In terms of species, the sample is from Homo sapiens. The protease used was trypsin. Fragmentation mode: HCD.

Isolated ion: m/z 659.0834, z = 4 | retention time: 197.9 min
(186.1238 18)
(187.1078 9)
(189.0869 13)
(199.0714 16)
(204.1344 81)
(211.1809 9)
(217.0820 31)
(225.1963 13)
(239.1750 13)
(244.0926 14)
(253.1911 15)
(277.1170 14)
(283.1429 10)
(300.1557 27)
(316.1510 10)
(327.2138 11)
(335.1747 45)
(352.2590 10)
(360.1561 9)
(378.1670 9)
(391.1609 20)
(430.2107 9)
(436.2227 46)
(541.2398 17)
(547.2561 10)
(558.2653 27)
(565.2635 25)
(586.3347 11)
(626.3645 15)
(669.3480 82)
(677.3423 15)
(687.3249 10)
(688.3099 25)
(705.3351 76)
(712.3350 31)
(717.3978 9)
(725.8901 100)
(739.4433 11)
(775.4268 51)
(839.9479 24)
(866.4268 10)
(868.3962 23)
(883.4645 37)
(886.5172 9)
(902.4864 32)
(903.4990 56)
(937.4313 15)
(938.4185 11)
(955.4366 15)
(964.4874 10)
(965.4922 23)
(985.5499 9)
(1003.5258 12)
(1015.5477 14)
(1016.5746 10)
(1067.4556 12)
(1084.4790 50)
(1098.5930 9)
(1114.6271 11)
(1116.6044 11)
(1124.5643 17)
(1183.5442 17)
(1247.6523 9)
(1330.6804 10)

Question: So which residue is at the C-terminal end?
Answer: Lysine [K].

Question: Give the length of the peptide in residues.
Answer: The peptide is 22 residues long.

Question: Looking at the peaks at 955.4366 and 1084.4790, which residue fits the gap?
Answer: Here the gap is 129.0424, a match for glutamate (E) with its residue mass of 129.0426.

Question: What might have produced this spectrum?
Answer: KWDQFYSEVLGRPTTLFETMGK
Certainty: 0.99

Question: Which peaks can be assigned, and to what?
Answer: 186.1238 is y2-H2O | 187.1078 is y2-NH3 | 189.0869 is int SE-CO | 199.0714 is int SE-H2O | 204.1344 is y2 | 217.0820 is int SE | 244.0926 is int DQ | 277.1170 is int FE | 300.1557 is int PTT | 316.1510 is int SEV | 327.2138 is int LGR | 335.1747 is y3 | 360.1561 is int FET-H2O | 378.1670 is int FET | 391.1609 is int DQF | 430.2107 is b3 | 436.2227 is y4 | 541.2398 is b4-NH3 | 547.2561 is y5-H2O | 558.2653 is b4 | 565.2635 is y5 | 669.3480 is y12(2+) | 677.3423 is a5 | 687.3249 is b5-H2O | 688.3099 is b5-NH3 | 705.3351 is b5 | 712.3350 is y6 | 725.8901 is y13(2+) | 775.4268 is y14(2+) | 839.9479 is y15(2+) | 868.3962 is b6 | 883.4645 is y16(2+) | 937.4313 is b7-H2O | 938.4185 is b7-NH3 | 955.4366 is b7 | 1067.4556 is b8-NH3 | 1084.4790 is b8 | 1124.5643 is y10 | 1183.5442 is b9

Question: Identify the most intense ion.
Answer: m/z 725.8901 is y13(2+): the last 13 residues (LGRPTTLFETMGK), charge 2+.